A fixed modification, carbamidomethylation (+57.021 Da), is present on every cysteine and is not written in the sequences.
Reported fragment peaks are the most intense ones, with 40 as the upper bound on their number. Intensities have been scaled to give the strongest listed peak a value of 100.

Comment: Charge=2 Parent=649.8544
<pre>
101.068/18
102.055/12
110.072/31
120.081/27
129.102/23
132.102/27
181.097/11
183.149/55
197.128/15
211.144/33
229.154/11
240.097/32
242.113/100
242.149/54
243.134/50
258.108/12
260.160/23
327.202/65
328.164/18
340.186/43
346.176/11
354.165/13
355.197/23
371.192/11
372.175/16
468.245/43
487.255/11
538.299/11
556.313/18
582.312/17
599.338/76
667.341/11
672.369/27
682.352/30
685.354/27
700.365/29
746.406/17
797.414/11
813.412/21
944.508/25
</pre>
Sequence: SGPLPTFPLEQL
Conf.: 0.99
Formula: C61H95N13O18 | Explained intensity: 85% | Protein match: Villin-1 (Vil1, Q62468) | Protein positions: 761-772 | Organism: Mus musculus | Observed mass: 1297.694 Da
Explained peaks: 242.113 (b(3)), 599.338 (y(5)), 327.202 (a(4)), 183.149 (int(PL-CO)), 242.149 (y(2)-H2O), 243.134 (y(2)-NH3), 340.186 (int(PLE)), 468.245 (int(PLEQ)), 211.144 (int(PL)), 240.097 (int(EQ-H2O)), 682.352 (b(7)-H2O), 700.365 (b(7)), 685.354 (int(PTFPLE)), 132.102 (y(1)), 120.081 (immonium F), 672.369 (a(7)), 944.508 (y(8)), 355.197 (b(4)), 260.160 (y(2)), 556.313 (int(PLPTF)), 328.164 (int(PTF-H2O)), 746.406 (y(6)), 582.312 (y(5)-NH3), 372.175 (y(3)-NH3), 258.108 (int(EQ)), 102.055 (immonium E), 487.255 (int(FPLE)), 346.176 (int(PTF)), 371.192 (y(3)-H2O), 797.414 (b(8))

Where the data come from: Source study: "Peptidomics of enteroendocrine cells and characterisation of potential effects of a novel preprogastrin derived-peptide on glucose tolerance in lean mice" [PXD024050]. Biological source: Mus musculus. The peptides were analyzed without enzymatic digestion. Instrument = Q Exactive.